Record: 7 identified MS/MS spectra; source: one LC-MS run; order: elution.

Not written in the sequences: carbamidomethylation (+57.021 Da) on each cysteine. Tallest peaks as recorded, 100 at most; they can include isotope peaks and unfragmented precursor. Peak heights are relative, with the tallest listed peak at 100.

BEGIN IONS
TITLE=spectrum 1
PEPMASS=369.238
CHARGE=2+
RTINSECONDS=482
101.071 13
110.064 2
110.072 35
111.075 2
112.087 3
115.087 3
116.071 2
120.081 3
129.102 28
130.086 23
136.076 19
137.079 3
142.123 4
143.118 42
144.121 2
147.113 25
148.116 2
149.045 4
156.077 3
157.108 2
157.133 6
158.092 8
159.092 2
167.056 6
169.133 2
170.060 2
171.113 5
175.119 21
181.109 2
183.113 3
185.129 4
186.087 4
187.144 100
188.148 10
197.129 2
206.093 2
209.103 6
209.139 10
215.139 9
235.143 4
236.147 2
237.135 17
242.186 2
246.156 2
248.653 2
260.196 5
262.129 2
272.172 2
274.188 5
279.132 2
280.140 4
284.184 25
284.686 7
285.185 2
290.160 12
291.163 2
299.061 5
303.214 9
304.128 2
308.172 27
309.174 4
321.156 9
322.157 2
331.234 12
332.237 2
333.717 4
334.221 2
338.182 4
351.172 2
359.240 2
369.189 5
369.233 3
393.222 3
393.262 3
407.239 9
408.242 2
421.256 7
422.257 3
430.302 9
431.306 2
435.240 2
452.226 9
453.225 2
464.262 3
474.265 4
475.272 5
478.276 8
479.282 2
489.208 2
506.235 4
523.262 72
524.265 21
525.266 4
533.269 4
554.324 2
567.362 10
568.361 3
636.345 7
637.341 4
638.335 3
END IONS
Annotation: 147.113 y1 +K, 260.196 y2 +I, 331.234 y3 +A, 430.302 y4 +V, 567.362 y5 +H, 284.184 y5^2, 333.717 y6^2 +V, 171.113 b2 +AV, 308.172 b3 +H, 407.239 b4 +V, 478.276 b5 +A, 129.102 y1-18, 130.086 y1-17, 242.186 y2-18, 290.160 b3-18, 143.118 a2, 421.256 int(HVAI), 110.072 immonium H, 111.075 immonium H iso1, 144.121 a2 iso1, 148.116 y1 iso1, 284.686 y5^2 iso1, 285.185 y5^2 iso2, 291.163 b3-18 iso1, 309.174 b3 iso1, 332.237 y3 iso1, 334.221 y6^2 iso1, 408.242 b4 iso1, 422.257 int(HVAI) iso1, 431.306 y4 iso1, 479.282 b5 iso1, 568.361 y5 iso1
ID: AVHVAIK (0.98)

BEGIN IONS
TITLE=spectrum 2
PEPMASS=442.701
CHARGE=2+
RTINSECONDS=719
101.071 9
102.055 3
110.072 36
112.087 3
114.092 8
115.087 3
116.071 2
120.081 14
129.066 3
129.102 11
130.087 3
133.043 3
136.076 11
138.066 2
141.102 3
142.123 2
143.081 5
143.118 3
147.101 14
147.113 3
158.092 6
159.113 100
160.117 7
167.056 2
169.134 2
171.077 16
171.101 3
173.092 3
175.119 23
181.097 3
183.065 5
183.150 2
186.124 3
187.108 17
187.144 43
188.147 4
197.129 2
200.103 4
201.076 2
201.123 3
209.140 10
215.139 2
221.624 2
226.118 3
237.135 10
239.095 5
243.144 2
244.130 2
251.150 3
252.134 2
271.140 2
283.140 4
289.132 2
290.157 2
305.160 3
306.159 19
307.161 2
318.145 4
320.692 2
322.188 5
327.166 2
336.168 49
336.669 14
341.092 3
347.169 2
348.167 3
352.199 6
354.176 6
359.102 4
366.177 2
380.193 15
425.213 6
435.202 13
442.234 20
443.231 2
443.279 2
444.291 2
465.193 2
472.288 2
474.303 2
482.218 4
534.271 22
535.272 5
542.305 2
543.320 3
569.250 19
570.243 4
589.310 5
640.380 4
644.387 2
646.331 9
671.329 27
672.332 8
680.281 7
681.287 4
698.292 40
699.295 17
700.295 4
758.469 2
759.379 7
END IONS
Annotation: 175.119 y1 +R, 322.188 y2 +F, 482.218 y3 +C, 569.250 y4 +S, 698.292 y5 +E, 187.108 b2 +SV, 158.092 y1-17, 305.160 y2-17, 465.193 y3-17, 680.281 y5-18, 159.113 a2, 102.055 immonium E, 112.087 immonium R-17, 120.081 immonium F, 133.043 immonium C(cam), 160.117 a2 iso1, 681.287 y5-18 iso1, 699.295 y5 iso1, 700.295 y5 iso2
ID: SVESCFR (0.98)

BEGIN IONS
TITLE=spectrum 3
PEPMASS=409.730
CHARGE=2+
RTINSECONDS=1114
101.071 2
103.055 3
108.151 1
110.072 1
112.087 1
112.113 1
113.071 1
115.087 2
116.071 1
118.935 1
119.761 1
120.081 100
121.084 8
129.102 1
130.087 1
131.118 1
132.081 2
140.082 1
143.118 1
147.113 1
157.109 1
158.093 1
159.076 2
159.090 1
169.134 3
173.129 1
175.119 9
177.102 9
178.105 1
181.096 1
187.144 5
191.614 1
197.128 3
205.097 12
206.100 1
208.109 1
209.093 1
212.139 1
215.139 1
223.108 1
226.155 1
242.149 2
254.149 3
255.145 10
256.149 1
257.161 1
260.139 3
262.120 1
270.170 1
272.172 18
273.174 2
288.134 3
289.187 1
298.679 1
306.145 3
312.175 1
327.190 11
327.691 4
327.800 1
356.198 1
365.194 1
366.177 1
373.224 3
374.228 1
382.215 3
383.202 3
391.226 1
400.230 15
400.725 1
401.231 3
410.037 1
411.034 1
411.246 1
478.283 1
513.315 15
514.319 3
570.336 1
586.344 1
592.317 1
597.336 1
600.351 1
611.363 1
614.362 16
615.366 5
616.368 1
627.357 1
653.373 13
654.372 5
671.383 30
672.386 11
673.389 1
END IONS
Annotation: 175.119 y1 +R, 272.172 y2 +P, 400.230 y3 +Q, 513.315 y4 +L, 257.161 y4^2, 614.362 y5 +T, 671.383 y6 +G, 205.097 b2 +FG, 306.145 b3 +T, 157.109 y1-18, 158.093 y1-17, 255.145 y2-17, 383.202 y3-17, 597.336 y5-17, 298.679 y5-18^2, 653.373 y6-18, 327.190 y6-18^2, 288.134 b3-18, 177.102 a2, 400.725 p-18^2, 159.076 int(GT), 187.144 int(TL-28), 197.128 int(TL-18), 215.139 int(TL), 242.149 int(LQ), 101.071 immonium Q, 112.087 immonium R-17, 120.081 immonium F, 121.084 immonium F iso1, 178.105 a2 iso1, 206.100 b2 iso1, 256.149 y2-17 iso1, 273.174 y2 iso1, 327.691 y6-18^2 iso1, 401.231 y3 iso1, 514.319 y4 iso1, 615.366 y5 iso1, 616.368 y5 iso2, 654.372 y6-18 iso1, 672.386 y6 iso1, 673.389 y6 iso2
ID: FGTLQPR (0.99)

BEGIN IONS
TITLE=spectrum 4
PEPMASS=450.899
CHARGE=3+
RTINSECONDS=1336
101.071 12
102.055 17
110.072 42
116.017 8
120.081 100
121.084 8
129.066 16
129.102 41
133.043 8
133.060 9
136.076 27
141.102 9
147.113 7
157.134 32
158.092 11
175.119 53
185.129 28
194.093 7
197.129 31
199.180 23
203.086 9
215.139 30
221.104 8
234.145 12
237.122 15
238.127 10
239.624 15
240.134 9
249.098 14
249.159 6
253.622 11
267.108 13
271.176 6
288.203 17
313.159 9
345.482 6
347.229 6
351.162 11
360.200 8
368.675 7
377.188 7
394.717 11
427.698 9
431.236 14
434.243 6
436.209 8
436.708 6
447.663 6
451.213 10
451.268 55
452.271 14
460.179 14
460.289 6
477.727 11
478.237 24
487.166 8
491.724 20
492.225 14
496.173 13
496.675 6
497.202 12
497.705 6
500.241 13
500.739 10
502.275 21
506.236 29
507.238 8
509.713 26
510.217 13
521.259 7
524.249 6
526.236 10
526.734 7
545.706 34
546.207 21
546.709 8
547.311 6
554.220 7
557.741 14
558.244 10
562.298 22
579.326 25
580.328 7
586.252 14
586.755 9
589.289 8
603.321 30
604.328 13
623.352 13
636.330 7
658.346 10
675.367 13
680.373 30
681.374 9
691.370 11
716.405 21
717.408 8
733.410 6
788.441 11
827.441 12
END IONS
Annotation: 175.119 y1 +R, 288.203 y2 +L, 579.326 y4 +QY, 680.373 y5 +T, 827.441 y6 +F, 524.249 b4, 158.092 y1-17, 271.176 y2-17, 434.243 y3-17, 562.298 y4-17, 240.134 b2-18, 506.236 b4-18, 253.622 b4-18^2, 102.055 a1, 101.071 immonium Q, 110.072 immonium H, 120.081 immonium F, 136.076 immonium Y, 121.084 immonium F iso1, 507.238 b4-18 iso1, 580.328 y4 iso1, 681.374 y5 iso1
ID: EKEHFTQYLR (0.99)

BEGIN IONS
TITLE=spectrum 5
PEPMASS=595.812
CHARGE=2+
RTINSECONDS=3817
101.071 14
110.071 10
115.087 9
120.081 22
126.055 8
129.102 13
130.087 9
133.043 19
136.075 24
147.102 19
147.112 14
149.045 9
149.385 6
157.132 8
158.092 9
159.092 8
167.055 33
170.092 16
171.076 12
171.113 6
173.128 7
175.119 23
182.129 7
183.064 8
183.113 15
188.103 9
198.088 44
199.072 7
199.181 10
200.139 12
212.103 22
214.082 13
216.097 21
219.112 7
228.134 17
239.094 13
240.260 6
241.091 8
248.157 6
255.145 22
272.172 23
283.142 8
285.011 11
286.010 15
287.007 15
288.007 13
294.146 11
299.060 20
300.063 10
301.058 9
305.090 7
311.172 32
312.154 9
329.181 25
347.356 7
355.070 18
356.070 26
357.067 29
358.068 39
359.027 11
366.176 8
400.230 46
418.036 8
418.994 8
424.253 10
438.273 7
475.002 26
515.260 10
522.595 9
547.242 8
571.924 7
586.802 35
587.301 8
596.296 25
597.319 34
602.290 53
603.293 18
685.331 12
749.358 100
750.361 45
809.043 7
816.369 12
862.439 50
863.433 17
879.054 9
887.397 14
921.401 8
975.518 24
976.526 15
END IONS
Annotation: 175.119 y1 +R, 272.172 y2 +P, 400.230 y3 +Q, 515.260 y4 +D, 602.290 y5 +S, 749.358 y6 +F, 862.439 y7 +L, 975.518 y8 +L, 216.097 b2 +QS, 329.181 b3 +L, 158.092 y1-17, 255.145 y2-17, 366.176 y6-18^2, 198.088 b2-18, 199.072 b2-17, 311.172 b3-18, 312.154 b3-17, 424.253 b4-18, 101.071 a1, 188.103 a2, 586.802 p-18^2, 120.081 immonium F, 587.301 p-18^2 iso1, 603.293 y5 iso1, 750.361 y6 iso1, 976.526 y8 iso1
ID: QSLLFSDQPR (0.99)

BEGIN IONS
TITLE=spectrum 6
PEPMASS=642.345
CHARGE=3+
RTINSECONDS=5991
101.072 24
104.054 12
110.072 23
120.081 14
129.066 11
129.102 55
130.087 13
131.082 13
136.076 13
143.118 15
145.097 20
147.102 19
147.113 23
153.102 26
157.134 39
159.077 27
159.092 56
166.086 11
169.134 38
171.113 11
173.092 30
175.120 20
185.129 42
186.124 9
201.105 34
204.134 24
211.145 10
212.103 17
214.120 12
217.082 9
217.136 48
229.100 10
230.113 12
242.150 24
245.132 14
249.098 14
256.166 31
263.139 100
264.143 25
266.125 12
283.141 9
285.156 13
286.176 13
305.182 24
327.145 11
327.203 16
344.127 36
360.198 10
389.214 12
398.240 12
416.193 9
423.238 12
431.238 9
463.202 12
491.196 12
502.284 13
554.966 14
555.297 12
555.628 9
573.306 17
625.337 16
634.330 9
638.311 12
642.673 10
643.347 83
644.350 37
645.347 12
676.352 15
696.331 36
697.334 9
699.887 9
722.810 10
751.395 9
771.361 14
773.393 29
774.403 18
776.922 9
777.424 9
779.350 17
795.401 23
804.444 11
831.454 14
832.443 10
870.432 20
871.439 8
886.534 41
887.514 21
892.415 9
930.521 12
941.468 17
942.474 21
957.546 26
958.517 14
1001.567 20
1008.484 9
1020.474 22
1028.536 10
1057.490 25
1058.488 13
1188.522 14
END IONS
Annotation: 147.113 y1 +K, 204.134 y2 +G, 305.182 y3 +T, 676.352 y6 +EEI, 804.444 y7 +K, 776.922 y13^2, 245.132 b2 +IM, 638.311 b5 +QHQ, 751.395 b6 +I, 1008.484 b8 +EQ, 625.337 b10^2 +LK, 129.102 y1-18, 130.087 y1-17, 186.124 y2-18, 699.887 y12-17^2, 832.443 y14-17^2, 217.136 a2, 101.072 immonium Q, 104.054 immonium M, 110.072 immonium H, 777.424 y13^2 iso1
ID: IMQHQIEQLKEEITGK (0.99)

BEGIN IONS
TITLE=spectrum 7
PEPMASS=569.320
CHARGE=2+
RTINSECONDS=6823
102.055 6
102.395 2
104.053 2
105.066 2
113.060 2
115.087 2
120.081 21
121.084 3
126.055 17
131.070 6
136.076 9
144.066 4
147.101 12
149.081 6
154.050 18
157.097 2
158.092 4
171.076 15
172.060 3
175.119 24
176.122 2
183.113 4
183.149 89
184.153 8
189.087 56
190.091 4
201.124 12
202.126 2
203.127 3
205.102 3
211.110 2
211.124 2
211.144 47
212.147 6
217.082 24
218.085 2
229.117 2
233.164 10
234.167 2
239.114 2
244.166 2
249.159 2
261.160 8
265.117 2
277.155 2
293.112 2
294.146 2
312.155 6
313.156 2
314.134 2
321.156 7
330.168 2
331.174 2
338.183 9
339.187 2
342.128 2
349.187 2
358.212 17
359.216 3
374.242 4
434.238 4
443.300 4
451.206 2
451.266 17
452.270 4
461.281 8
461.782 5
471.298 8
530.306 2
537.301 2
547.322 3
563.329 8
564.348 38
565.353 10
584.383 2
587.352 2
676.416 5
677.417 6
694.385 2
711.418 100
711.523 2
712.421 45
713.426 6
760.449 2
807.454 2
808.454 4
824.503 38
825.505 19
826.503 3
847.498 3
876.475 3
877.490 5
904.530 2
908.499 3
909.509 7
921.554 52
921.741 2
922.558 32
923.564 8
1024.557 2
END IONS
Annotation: 175.119 y1 +R, 338.183 y2 +Y, 451.266 y3 +L, 564.348 y4 +L, 711.418 y5 +F, 824.503 y6 +L, 921.554 y7 +P, 461.281 y7^2, 217.082 b2 +SE, 314.134 b3 +P, 158.092 y1-17, 321.156 y2-17, 434.238 y3-17, 547.322 y4-17, 694.385 y5-17, 904.530 y7-17, 189.087 a2, 183.149 int(PL-28), 211.144 int(PL), 233.164 int(LF-28), 249.159 int(LY-28), 261.160 int(LF), 277.155 int(LY), 358.212 int(PLF), 374.242 int(LFL), 471.298 int(PLFL), 584.383 int(PLFLL), 102.055 immonium E, 120.081 immonium F, 136.076 immonium Y, 121.084 immonium F iso1, 176.122 y1 iso1, 184.153 int(PL-28) iso1, 190.091 a2 iso1, 212.147 int(PL) iso1, 218.085 b2 iso1, 234.167 int(LF-28) iso1, 339.187 y2 iso1, 359.216 int(PLF) iso1, 452.270 y3 iso1, 461.782 y7^2 iso1, 565.353 y4 iso1, 712.421 y5 iso1, 713.426 y5 iso2, 825.505 y6 iso1, 826.503 y6 iso2, 922.558 y7 iso1, 923.564 y7 iso2
ID: SEPLFLLYR (0.99)

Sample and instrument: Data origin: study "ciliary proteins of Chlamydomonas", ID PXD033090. Derived from Chlamydomonas reinhardtii. Experimental condition: strain: 21gr (CC-1690, mt+); genotype: wild type; material: cilia. Digestion was done with trypsin. The instrument in this experiment was Q Exactive HF; ions were fragmented by HCD.